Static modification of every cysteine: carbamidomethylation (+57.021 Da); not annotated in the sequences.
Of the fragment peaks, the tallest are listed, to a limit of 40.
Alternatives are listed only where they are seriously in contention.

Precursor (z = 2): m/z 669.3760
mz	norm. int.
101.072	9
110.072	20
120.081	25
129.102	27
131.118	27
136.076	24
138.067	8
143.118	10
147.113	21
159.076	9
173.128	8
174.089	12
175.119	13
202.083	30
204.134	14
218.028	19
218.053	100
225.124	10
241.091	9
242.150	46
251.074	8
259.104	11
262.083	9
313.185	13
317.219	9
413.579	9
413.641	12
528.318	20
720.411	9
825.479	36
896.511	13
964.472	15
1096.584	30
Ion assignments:
- 242.15: b2
- 825.48: y9
- 1096.58: y12
- 129.10: y1-H2O
- 147.11: y1
- 528.32: y6
- 204.13: y2
- 896.51: y10
- 313.19: b3
- 225.12: b2-NH3
- 317.22: y3
- 101.07: immonium Q
Candidate: LQAEAPSLGPGLGK (confidence 0.99)
PTMs: none
Chemical formula: C59H100N16O19
Precursor error: +1.8 ppm
Intensity explained: 39%
Organism: Mus musculus
Measured neutral mass: 1336.737 Da
Stretches of unproven order: L1-Q2, P6-L8, G9-G11

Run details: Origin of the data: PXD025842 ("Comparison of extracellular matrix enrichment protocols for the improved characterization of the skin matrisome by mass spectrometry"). The sample originates from Mus musculus. Sample conditions: material: back skin; extract: enzymatic decellularization (phospholipase A2). The proteins underwent trypsin digestion. The measurements were made on Q Exactive HF.